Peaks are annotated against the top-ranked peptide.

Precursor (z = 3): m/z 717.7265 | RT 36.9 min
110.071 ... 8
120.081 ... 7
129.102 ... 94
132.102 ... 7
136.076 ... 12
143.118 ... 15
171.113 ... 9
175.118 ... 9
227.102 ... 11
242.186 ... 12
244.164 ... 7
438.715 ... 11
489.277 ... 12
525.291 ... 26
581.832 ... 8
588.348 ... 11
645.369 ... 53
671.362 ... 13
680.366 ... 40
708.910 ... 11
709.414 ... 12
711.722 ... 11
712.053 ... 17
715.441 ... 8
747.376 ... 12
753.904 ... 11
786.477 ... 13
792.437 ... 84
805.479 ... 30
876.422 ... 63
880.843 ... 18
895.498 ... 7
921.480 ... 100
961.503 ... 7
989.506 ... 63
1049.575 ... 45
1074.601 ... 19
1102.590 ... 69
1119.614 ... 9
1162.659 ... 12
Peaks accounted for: 175.118 y1, 489.277 y4, 588.348 y5, 645.369 y6, 792.437 y7, 921.480 y8, 1049.575 y9, 525.291 y9^2+, 1162.659 y10, 581.832 y10^2+, 747.376 b6, 876.422 b7, 438.715 b7^2+, 989.506 b8, 1102.590 b9, 680.366 b11^2+, 753.904 b12^2+, 671.362 b11-H2O^2+, 1074.601 a9, 711.722 prec-H2O^3+, 712.053 prec-NH3^3+, 242.186 internal LK, 120.081 imm. F, 136.076 imm. Y
ID: GYERQIEILKEFGVNSIR
Probability: 99%
Could also be: none close
PTMs: none; Formula: C96H155N27O29; Theoretical neutral mass: 2150.1484 Da; Share of listed intensity explained: 73%; Bonds covered: 10 of 17; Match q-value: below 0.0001; Taxon: Akkermansia muciniphila; Neutral mass: 2150.158 Da; Order not fixed by the main ion series: G1-I6, N15-I17

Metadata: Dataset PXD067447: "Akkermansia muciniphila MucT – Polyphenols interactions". Sample species: Akkermansia muciniphila ATCC BAA-835. Sample details: strain: MucT (ATCC BAA-835); material: cells; medium: basal medium; treatment: vehicle control; time: 21 h. Digestion was done with trypsin. MS/MS on Orbitrap Exploris 480, fragmentation by HCD.